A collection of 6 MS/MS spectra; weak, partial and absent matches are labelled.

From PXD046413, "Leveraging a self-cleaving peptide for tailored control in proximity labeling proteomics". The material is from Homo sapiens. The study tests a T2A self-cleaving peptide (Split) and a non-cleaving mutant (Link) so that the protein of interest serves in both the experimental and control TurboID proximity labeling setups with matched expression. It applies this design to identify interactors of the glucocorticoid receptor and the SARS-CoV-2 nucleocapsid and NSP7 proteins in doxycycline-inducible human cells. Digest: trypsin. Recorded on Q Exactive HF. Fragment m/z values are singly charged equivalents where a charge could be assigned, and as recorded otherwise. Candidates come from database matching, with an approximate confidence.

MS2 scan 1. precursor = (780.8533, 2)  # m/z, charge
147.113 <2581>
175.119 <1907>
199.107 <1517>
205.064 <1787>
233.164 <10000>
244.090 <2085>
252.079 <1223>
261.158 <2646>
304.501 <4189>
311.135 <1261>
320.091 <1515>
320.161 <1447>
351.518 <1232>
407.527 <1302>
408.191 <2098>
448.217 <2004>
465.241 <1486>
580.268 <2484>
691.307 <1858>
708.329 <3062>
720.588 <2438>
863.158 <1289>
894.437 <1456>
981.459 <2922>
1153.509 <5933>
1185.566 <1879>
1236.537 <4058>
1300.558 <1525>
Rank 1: FIM(+15.99)GDSSVQDQW(+3.99)K [fairly high, 90%]
Fragment annotation:
147.113 y1+
205.064 int. M(+15.99)G
233.164 a2+
244.090 int. QD
261.158 b2+
320.091 int. M(+15.99)GD
320.161 y2-NH3+
408.191 b3+
448.217 y3-NH3+
465.241 y3+
580.268 y4+
691.307 y5-NH3+
708.329 y5+
894.437 y7+
981.459 y8+
1153.509 y10+
1236.537 y11-CH4SO+
1300.558 y11+

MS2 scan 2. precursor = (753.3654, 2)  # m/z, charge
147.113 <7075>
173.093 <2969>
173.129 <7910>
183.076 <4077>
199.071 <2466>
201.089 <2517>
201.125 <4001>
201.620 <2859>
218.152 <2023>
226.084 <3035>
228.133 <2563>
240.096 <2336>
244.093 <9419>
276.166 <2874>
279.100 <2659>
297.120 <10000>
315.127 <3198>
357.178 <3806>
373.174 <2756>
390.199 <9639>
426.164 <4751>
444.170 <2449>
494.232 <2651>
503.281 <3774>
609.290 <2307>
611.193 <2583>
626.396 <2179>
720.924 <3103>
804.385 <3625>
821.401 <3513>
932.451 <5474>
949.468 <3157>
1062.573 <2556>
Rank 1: EANELQQW(+3.99)INEK [fairly high, 90%]
Fragment annotation:
147.113 y1+
173.093 a2+
183.076 b2-H2O+
201.089 b2+
228.133 int. IN
244.093 int. NE
297.120 b3-H2O+
315.127 b3+
357.178 int. NEL
373.174 y3-NH3+
390.199 y3+
426.164 b4-H2O+
444.170 b4+
503.281 y4+
804.385 y6-NH3+
821.401 y6+
932.451 y7-NH3+
949.468 y7+
1062.573 y8+

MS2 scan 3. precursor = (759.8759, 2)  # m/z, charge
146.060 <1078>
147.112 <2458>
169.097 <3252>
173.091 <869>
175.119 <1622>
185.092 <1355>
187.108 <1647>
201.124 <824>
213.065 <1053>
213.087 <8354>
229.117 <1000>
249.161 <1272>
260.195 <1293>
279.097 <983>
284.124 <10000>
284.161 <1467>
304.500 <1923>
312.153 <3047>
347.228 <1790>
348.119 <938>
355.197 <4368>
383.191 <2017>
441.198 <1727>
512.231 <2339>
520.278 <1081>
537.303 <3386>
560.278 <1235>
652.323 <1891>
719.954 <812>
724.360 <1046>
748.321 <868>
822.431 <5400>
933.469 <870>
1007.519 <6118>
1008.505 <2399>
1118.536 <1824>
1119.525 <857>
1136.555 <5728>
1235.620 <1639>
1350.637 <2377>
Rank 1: APDVEGQGLDW(+3.99)SLK [fairly high, 90%]
Fragment annotation:
147.112 y1+
169.097 b2+
185.092 int. PD-CO
201.124 int. SL
213.087 int. PD
229.117 int. VE
260.195 y2+
284.124 b3+
312.153 int. PDV
347.228 y3+
355.197 a4+
383.191 b4+
441.198 int. PDVE
512.231 b5+
520.278 y4-NH3+
537.303 y4+
652.323 y5+
724.360 y13++
822.431 y7+
933.469 y8-NH3+
1007.519 y9+
1118.536 y10-H2O+
1119.525 y10-NH3+
1136.555 y10+
1235.620 y11+
1350.637 y12+

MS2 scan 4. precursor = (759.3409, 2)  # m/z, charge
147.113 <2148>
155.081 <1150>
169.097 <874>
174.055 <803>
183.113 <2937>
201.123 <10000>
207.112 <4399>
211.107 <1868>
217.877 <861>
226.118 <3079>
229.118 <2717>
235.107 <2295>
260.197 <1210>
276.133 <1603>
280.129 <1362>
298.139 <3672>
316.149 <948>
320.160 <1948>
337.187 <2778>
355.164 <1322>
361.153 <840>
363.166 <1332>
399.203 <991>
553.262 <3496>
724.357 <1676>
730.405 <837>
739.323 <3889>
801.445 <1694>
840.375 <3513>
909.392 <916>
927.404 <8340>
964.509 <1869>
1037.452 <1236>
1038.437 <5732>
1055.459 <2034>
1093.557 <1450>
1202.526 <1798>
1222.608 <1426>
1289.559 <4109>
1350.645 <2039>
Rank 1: EVSFQSTGESEW(+3.99)K [fairly high, 90%]
Fragment annotation:
147.113 y1+
201.123 a2+
207.112 int. SF-CO
211.107 b2-H2O+
229.118 b2+
235.107 int. SF
276.133 int. FQ
298.139 b3-H2O+
316.149 b3+
320.160 y2-NH3+
337.187 y2+
363.166 int. SFQ
553.262 y4+
739.323 y6+
840.375 y7+
909.392 y8-H2O+
927.404 y8+
1037.452 y9-H2O+
1038.437 y9-NH3+
1055.459 y9+
1202.526 y10+
1289.559 y11+

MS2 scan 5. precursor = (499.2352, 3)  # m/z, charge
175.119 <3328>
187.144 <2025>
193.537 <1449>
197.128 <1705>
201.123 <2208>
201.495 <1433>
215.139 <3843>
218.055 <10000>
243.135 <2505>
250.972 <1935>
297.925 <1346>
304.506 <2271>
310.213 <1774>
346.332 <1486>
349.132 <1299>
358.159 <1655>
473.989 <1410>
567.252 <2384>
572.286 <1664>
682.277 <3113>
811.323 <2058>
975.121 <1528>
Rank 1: LTLEDLEDSW(+3.99)DR [fairly high, 85%]
Fragment annotation:
175.119 y1+
187.144 a2+
197.128 b2-H2O+
215.139 b2+
243.135 int. LE
310.213 b3-H2O+
358.159 int. LED
567.252 y4+
682.277 y5+
811.323 y6+

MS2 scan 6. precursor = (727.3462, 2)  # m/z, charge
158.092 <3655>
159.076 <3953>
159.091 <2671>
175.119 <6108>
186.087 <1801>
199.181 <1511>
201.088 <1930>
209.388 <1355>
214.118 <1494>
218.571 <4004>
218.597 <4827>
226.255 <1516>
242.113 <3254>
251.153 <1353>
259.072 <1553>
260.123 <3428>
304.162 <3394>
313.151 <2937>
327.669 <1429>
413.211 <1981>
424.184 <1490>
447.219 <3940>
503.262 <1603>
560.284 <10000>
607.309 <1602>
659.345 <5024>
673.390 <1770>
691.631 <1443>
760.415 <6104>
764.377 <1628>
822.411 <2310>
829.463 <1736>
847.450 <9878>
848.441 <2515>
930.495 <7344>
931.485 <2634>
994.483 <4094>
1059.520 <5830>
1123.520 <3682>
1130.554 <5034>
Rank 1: TGTAEM(+15.99)SSILE(+14.02)ER [medium, 80%]; alternatively TGTAEM(+15.99)SSILEE(+14.02)R [very low, 5%]
Fragment annotation, taking the likeliest candidate:
158.092 y1-NH3+
159.076 b2+
175.119 y1+
201.088 int. AE
242.113 b3-H2O+
260.123 b3+
304.162 y2+
313.151 b4-H2O+
447.219 y3+
673.390 y5+
760.415 y6+
847.450 y7+
994.483 y8+
1123.520 y9+